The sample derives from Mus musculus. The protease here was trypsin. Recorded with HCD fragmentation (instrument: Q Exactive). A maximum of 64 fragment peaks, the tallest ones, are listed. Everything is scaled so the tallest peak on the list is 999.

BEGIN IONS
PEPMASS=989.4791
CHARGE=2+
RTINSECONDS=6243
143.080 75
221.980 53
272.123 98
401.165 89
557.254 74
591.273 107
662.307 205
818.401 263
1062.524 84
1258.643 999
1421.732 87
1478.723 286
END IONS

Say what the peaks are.
y7 591.273; y8 +A 662.307; y9 +K[Formyl] 818.401; y11 +MI 1062.524; y13 +PV 1258.643; y15 +GY 1478.723; b2 +AA 143.080; b3 +E 272.123; b4 +E 401.165; b6 +VG 557.254

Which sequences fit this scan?
* AAEEVGYPVMIK[Formyl]ASEGGGGK	0.90

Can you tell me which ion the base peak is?
The ion y13 accounts for m/z 1258.643: the last 13 residues (PVMIKASEGGGGK), charge 1+.

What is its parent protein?
Acetyl-CoA carboxylase 1 (Acaca, Q5SWU9), residues 299 to 318.

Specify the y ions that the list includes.
y7, y8, y9, y11, y13 and y15.